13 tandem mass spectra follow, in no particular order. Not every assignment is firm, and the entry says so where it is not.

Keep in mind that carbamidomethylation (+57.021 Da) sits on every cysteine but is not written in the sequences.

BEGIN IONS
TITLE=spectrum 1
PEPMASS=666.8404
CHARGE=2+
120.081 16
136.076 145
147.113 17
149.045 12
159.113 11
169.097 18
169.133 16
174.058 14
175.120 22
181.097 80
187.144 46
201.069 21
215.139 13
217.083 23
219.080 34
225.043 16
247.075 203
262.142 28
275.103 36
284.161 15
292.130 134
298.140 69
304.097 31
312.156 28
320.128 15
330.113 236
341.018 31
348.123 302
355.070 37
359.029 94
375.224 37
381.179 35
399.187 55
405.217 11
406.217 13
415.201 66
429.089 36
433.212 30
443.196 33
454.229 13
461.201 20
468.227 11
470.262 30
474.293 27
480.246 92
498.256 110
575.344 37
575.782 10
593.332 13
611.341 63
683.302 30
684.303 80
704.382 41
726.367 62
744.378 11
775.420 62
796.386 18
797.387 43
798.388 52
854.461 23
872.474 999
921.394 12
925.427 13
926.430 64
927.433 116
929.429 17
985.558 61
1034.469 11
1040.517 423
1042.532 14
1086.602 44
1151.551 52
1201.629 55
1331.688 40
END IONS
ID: MDTLPAETVIDK (99%)
Elemental formula: C57H97N13O21S
Share of listed intensity explained: 55%
Bonds covered: 11 of 11
Annotated peaks:
* 147.113 = y1
* 262.142 = y2
* 375.224 = y3
* 474.293 = y4
* 575.344 = y5
* 704.382 = y6
* 775.420 = y7
* 872.474 = y8
* 985.558 = y9
* 1086.602 = y10
* 1201.629 = y11
* 247.075 = b2
* 348.123 = b3
* 854.461 = y8-H2O
* 330.113 = b3-H2O
* 443.196 = b4-H2O
* 219.080 = a2
* 320.128 = a3
* 169.097 = int(PA)
* 187.144 = int(TL-CO)
* 215.139 = int(TL)
* 217.083 = int(DT)
* 298.140 = int(PAE)
* 399.187 = int(PAET)
* 498.256 = int(PAETV)
* 611.341 = int(PAETVI)

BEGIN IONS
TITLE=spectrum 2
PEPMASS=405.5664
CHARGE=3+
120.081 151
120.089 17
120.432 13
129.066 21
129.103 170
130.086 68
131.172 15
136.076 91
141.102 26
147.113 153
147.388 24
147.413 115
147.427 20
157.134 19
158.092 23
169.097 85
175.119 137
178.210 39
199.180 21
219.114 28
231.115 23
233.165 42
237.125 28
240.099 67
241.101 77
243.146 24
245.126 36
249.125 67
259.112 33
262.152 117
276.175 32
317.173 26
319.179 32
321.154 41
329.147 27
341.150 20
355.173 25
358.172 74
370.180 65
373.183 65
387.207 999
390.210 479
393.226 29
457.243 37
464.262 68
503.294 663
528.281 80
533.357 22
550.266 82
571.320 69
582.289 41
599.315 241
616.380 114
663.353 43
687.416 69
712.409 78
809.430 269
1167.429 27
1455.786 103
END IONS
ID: KNDVAAIIQSR (99%)
Elemental formula: C51H91N17O17
Share of listed intensity explained: 41%
Bonds covered: 9 of 10
Annotated peaks:
* 175.119 = y1
* 262.152 = y2
* 390.210 = y3
* 503.294 = y4
* 616.380 = y5
* 687.416 = y6
* 243.146 = b2
* 358.172 = b3
* 457.243 = b4
* 528.281 = b5
* 599.315 = b6
* 158.092 = y1-NH3
* 245.126 = y2-NH3
* 373.183 = y3-NH3
* 341.150 = b3-NH3
* 582.289 = b6-NH3
* 571.320 = a6
* 329.147 = int(NDV)

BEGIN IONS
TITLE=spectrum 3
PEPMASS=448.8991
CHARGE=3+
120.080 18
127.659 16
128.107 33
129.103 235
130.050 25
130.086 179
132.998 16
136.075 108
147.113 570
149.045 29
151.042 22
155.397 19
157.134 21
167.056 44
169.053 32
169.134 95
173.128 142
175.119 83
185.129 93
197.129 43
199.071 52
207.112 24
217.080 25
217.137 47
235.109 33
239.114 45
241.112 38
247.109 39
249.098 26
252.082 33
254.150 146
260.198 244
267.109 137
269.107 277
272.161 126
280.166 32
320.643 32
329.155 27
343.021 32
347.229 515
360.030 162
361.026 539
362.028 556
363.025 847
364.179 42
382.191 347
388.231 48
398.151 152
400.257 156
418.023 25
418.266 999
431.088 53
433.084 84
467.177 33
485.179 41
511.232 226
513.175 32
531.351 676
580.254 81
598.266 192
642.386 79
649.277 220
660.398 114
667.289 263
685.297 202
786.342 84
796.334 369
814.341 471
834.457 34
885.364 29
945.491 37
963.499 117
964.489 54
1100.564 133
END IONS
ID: LMHESSELASIK (99%)
Elemental formula: C57H97N15O20S
Share of listed intensity explained: 67%
Bonds covered: 10 of 11
Annotated peaks:
* 147.113 = y1
* 260.198 = y2
* 347.229 = y3
* 418.266 = y4
* 531.351 = y5
* 660.398 = y6
* 834.457 = y8
* 963.499 = y9
* 1100.564 = y10
* 382.191 = b3
* 511.232 = b4
* 598.266 = b5
* 685.297 = b6
* 814.341 = b7
* 129.103 = y1-H2O
* 130.086 = y1-NH3
* 400.257 = y4-H2O
* 642.386 = y6-H2O
* 945.491 = y9-H2O
* 364.179 = b3-H2O
* 580.254 = b5-H2O
* 667.289 = b6-H2O
* 796.334 = b7-H2O
* 217.137 = a2
* 786.342 = a7
* 157.134 = int(LA-CO)
* 185.129 = int(LA)
* 199.071 = int(ES-H2O)
* 217.080 = int(ES)
* 239.114 = int(HE-CO)
* 241.112 = int(MH-CO)
* 249.098 = int(HE-H2O)
* 254.150 = int(LAS-H2O)
* 267.109 = int(HE)
* 269.107 = int(MH)
* 272.161 = int(LAS)
* 398.151 = int(MHE)
* 485.179 = int(MHES)

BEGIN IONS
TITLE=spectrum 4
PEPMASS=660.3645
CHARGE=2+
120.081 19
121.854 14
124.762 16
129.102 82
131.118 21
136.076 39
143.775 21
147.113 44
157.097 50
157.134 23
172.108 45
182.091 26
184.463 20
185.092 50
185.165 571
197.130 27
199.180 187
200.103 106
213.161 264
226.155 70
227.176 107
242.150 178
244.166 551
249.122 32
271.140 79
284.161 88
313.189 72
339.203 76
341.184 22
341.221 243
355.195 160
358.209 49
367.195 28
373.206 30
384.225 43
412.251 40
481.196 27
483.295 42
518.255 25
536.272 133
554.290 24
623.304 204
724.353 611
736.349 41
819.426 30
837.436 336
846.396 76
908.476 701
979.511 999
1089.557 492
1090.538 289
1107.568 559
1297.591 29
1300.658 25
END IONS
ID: VLQAALTSYEPK (99%)
Elemental formula: C60H98N14O19
Share of listed intensity explained: 87%
Bonds covered: 10 of 11
Annotated peaks:
* 147.113 = y1
* 244.166 = y2
* 373.206 = y3
* 536.272 = y4
* 623.304 = y5
* 724.353 = y6
* 837.436 = y7
* 908.476 = y8
* 979.511 = y9
* 1107.568 = y10
* 554.290 = y10++
* 213.161 = b2
* 341.221 = b3
* 412.251 = b4
* 483.295 = b5
* 129.102 = y1-H2O
* 226.155 = y2-H2O
* 355.195 = y3-H2O
* 819.426 = y7-H2O
* 1089.557 = y10-H2O
* 1090.538 = y10-NH3
* 185.165 = a2
* 172.108 = int(QA-CO)
* 200.103 = int(QA)
* 242.150 = int(LQ)
* 271.140 = int(QAA)
* 313.189 = int(LQA)
* 384.225 = int(LQAA)
* 481.196 = int(TSYE)
* 136.076 = immonium Y

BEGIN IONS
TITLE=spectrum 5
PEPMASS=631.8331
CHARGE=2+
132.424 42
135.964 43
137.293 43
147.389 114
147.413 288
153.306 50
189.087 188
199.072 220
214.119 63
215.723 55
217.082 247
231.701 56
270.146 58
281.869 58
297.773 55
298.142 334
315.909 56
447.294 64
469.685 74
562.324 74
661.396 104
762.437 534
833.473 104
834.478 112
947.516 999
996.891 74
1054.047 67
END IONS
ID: DTVNATVDATKK (99%)
Elemental formula: C52H91N15O21
Share of listed intensity explained: 73%
Bonds covered: 7 of 11
Annotated peaks:
* 447.294 = y4
* 562.324 = y5
* 661.396 = y6
* 762.437 = y7
* 833.473 = y8
* 947.516 = y9
* 217.082 = b2
* 199.072 = b2-H2O
* 298.142 = b3-H2O
* 189.087 = a2
* 214.119 = int(VN)
* 834.478 = y8 M+1

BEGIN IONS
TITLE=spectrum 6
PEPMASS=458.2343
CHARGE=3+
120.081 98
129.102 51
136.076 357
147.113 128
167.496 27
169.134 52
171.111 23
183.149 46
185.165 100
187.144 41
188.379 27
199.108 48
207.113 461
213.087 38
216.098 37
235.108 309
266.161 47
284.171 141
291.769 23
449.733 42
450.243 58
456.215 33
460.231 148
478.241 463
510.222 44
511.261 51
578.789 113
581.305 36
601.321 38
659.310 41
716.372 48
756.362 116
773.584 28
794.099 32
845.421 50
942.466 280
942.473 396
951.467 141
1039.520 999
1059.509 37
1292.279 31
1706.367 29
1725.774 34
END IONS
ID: AYVPPEADFVHK (99%)
Elemental formula: C65H93N15O18
Share of listed intensity explained: 57%
Bonds covered: 7 of 11
Annotated peaks:
* 147.113 = y1
* 284.171 = y2
* 716.372 = y6
* 845.421 = y7
* 942.466 = y8
* 1039.520 = y9
* 235.108 = b2
* 129.102 = y1-H2O
* 266.161 = y2-H2O
* 511.261 = y9-H2O++
* 207.113 = a2
* 510.222 = int(PPEAD)
* 120.081 = immonium F
* 136.076 = immonium Y

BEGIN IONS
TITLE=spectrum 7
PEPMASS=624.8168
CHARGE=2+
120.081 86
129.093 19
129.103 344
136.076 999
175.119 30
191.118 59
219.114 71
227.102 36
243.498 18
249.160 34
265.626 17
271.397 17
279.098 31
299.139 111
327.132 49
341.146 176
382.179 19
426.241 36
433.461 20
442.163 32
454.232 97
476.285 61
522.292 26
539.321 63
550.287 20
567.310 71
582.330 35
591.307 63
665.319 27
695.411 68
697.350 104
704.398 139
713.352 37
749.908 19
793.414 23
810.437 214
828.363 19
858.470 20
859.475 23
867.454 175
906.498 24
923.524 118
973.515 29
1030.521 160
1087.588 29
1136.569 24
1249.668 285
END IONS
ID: AFYYIDSITR (85%); alternatively AFYYIDSLTR (10%)
Leucine and isoleucine cannot be told apart here.
Elemental formula: C59H85N13O17
Share of listed intensity explained: 48%
Bonds covered: 6 of 9
Annotated peaks (first sequence):
* 175.119 = y1
* 476.285 = y4
* 591.307 = y5
* 704.398 = y6
* 867.454 = y7
* 1030.521 = y8
* 219.114 = b2
* 382.179 = b3
* 191.118 = a2
* 299.139 = int(YY-CO)
* 327.132 = int(YY)
* 120.081 = immonium F
* 136.076 = immonium Y

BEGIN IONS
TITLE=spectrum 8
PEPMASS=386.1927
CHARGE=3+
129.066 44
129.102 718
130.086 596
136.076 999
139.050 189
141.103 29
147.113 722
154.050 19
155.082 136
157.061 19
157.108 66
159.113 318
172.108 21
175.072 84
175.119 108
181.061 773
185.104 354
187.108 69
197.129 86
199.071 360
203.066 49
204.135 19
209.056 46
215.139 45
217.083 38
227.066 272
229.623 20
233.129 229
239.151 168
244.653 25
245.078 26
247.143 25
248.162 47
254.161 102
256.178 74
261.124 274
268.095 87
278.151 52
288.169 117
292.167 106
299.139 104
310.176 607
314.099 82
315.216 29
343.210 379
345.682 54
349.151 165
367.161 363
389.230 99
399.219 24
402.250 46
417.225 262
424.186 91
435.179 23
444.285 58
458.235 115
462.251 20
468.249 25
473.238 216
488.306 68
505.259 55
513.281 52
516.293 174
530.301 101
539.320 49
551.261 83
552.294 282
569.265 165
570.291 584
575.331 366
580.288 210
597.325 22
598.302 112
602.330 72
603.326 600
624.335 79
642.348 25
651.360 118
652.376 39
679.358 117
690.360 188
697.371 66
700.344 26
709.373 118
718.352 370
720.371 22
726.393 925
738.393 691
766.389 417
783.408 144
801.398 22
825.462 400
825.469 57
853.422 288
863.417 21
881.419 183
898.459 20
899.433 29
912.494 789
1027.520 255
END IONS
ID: EDSVRPYYK (99%)
Elemental formula: C52H77N13O17
Share of listed intensity explained: 48%
Bonds covered: 8 of 8
Annotated peaks:
* 147.113 = y1
* 310.176 = y2
* 473.238 = y3
* 570.291 = y4
* 726.393 = y5
* 825.462 = y6
* 912.494 = y7
* 1027.520 = y8
* 245.078 = b2
* 129.102 = y1-H2O
* 130.086 = y1-NH3
* 292.167 = y2-H2O
* 709.373 = y5-NH3
* 505.259 = y8-H2O++
* 227.066 = b2-H2O
* 314.099 = b3-H2O
* 569.265 = b5-H2O
* 217.083 = a2
* 343.210 = int(SVR)
* 417.225 = int(RPY)
* 424.186 = int(PYY)
* 458.235 = int(DSVR)
* 516.293 = int(VRPY)
* 580.288 = int(RPYY)
* 136.076 = immonium Y

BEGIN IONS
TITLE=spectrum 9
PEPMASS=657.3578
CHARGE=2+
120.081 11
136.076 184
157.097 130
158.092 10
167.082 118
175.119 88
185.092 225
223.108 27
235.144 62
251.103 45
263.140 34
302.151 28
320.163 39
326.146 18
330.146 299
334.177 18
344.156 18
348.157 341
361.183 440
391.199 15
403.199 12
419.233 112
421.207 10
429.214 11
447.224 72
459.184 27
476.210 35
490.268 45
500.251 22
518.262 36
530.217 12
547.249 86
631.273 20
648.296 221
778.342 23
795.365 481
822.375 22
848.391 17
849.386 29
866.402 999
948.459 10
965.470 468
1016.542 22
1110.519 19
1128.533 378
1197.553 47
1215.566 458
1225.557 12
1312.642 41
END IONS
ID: SPLSNINVNIDK (55%)
Annotated peaks:
* 1016.542 = y9
* 185.092 = b2
* 500.251 = y9-NH3++
* 167.082 = b2-H2O
* 157.097 = a2

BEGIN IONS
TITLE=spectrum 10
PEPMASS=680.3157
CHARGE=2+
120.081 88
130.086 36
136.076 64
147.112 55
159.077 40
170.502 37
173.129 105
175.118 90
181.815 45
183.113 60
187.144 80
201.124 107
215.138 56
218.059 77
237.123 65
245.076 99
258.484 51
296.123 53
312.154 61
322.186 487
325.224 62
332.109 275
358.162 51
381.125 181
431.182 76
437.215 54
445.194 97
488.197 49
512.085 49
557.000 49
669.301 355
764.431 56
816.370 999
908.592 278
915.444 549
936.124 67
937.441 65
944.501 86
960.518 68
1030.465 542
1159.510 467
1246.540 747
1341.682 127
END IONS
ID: ISEDVFTMDFR (99%)
Elemental formula: C60H90N14O20S
Share of listed intensity explained: 73%
Bonds covered: 9 of 10
Annotated peaks:
* 175.118 = y1
* 322.186 = y2
* 437.215 = y3
* 669.301 = y5
* 816.370 = y6
* 915.444 = y7
* 1030.465 = y8
* 1159.510 = y9
* 1246.540 = y10
* 201.124 = b2
* 445.194 = b4
* 183.113 = b2-H2O
* 312.154 = b3-H2O
* 173.129 = a2
* 245.076 = int(ED)
* 332.109 = int(SED)
* 120.081 = immonium F

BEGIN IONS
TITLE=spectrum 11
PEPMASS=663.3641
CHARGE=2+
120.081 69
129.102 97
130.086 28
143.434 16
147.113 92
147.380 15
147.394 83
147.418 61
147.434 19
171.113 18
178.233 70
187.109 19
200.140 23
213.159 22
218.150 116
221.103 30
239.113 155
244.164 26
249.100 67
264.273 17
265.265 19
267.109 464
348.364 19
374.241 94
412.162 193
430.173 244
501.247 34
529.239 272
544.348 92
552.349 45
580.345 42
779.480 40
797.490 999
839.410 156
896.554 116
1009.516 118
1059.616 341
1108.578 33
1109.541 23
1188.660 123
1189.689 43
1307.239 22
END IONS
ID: HEYVPGVGLGVAK (99%)
Elemental formula: C61H96N16O17
Share of listed intensity explained: 85%
Bonds covered: 10 of 12
Annotated peaks:
* 147.113 = y1
* 218.150 = y2
* 374.241 = y4
* 544.348 = y6
* 797.490 = y9
* 896.554 = y10
* 1059.616 = y11
* 1188.660 = y12
* 267.109 = b2
* 430.173 = b3
* 529.239 = b4
* 839.410 = b8
* 1009.516 = b10
* 1108.578 = b11
* 129.102 = y1-H2O
* 130.086 = y1-NH3
* 200.140 = y2-H2O
* 249.100 = b2-H2O
* 412.162 = b3-H2O
* 239.113 = a2
* 501.247 = a4
* 171.113 = int(GL)

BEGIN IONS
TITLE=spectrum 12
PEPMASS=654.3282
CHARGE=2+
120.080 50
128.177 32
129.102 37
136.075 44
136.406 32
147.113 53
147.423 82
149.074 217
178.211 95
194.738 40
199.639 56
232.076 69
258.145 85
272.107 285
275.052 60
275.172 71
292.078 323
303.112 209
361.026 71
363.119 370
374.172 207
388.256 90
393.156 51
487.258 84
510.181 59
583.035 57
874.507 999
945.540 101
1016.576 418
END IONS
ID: MCAAPEFILGAK (99%)
Elemental formula: C58H94N14O16S2
Share of listed intensity explained: 73%
Bonds covered: 6 of 11
Annotated peaks:
* 147.113 = y1
* 275.172 = y3
* 388.256 = y4
* 874.507 = y8
* 945.540 = y9
* 1016.576 = y10
* 292.078 = b2
* 363.119 = b3
* 129.102 = y1-H2O
* 258.145 = y3-NH3
* 232.076 = int(CA)
* 303.112 = int(CAA)
* 374.172 = int(PEF)
* 487.258 = int(PEFI)
* 120.080 = immonium F

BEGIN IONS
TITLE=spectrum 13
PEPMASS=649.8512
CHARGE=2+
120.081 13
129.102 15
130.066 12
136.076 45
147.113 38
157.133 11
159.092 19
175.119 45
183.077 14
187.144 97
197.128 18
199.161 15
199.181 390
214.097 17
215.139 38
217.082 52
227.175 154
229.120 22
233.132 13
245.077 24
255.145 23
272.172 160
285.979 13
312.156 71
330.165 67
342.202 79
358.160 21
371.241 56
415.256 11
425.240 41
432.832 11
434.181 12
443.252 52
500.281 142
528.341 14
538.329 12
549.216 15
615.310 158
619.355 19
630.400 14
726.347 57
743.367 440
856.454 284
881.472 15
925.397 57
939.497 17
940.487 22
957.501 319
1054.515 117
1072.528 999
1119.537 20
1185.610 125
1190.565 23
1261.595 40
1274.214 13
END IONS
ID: LLDTLQDEVPR (99%)
Elemental formula: C56H95N15O20
Share of listed intensity explained: 89%
Bonds covered: 10 of 10
Annotated peaks:
* 175.119 = y1
* 272.172 = y2
* 371.241 = y3
* 500.281 = y4
* 615.310 = y5
* 743.367 = y6
* 856.454 = y7
* 957.501 = y8
* 1072.528 = y9
* 1185.610 = y10
* 227.175 = b2
* 342.202 = b3
* 443.252 = b4
* 255.145 = y2-NH3
* 726.347 = y6-NH3
* 939.497 = y8-H2O
* 1054.515 = y9-H2O
* 425.240 = b4-H2O
* 538.329 = b5-H2O
* 199.181 = a2
* 415.256 = a4
* 187.144 = int(TL-CO)
* 197.128 = int(VP)
* 215.139 = int(TL)
* 217.082 = int(DT)
* 229.120 = int(LD)
* 245.077 = int(DE)
* 312.156 = int(LDT-H2O)
* 330.165 = int(LDT)

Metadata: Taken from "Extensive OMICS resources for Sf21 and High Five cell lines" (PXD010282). Organisms in this study: Spodoptera frugiperda and Trichoplusia ni. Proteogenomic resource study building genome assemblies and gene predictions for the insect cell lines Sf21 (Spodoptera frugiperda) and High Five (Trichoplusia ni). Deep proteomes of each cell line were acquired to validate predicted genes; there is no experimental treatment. Proteins were digested with trypsin. Where isotope peaks gave a fragment's charge, it was converted to its singly charged m/z.